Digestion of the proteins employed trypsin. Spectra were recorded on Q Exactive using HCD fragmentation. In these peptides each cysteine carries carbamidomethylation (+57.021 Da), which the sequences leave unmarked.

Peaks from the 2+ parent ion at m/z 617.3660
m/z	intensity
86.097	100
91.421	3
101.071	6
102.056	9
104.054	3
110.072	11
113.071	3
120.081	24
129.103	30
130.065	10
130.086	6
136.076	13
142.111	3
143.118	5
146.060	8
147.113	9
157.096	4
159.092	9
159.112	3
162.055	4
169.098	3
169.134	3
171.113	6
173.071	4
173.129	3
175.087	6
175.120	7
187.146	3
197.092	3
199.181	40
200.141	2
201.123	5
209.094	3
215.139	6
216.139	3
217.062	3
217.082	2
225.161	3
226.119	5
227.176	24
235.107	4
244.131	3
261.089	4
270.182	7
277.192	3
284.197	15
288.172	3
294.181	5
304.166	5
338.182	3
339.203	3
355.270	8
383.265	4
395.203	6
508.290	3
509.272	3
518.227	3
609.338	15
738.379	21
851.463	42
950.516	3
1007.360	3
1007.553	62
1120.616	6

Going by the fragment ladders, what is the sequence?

The precursor at m/z 617.3660 with charge 2+ has a neutral mass of 1232.717 Da.

Take water plus a proton (19.018) as the start and read the y series from the C-terminus:
y1 175.120: +156.102 = R
y2 338.182: +163.062 = Y
y3 395.203: +57.021 = G
y4 508.290: +113.087 = L/I
y5 609.338: +101.048 = T
y6 738.379: +129.041 = E
y7 851.463: +113.084 = L/I
y8 950.516: +99.053 = V
y9 1007.553: +57.037 = G
From the last y ion up to MH+: 226.17 = a gap consistent with L/I + L/I

From a start of one proton (1.007), the b ions read from the N-terminal end:
b2 227.176: +226.169 = a gap consistent with L/I + L/I
b3 284.197: +57.021 = G
b4 383.265: +99.068 = V

The steps fix [gap 226.169]GVLETLGYR, where a mass stands for residues that they leave open. L = Leu or Ile.

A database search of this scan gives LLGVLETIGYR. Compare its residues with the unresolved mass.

226.169 Da is LL, whose residues add up to 226.168.
The whole peptide comes to 1232.713 Da, against 1232.717 measured.

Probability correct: 99%
Matched peaks: immonium L/I (86.097) | immonium E (102.056) | internal GV-CO (129.103) | immonium Y (136.076) | internal LG-CO (143.118) | internal GV (157.096) | internal LG (171.113) | y1+ (175.120) | internal TI-CO (187.146) | a2+ (199.181) | internal TI (215.139) | b2+ (227.176) | internal LGV (270.182) | b3+ (284.197) | y2+ (338.182) | a4+ (355.270) | b4+ (383.265) | y3+ (395.203) | y4+ (508.290) | y5+ (609.338) | y6+ (738.379) | y7+ (851.463) | y8+ (950.516) | y9+ (1007.553)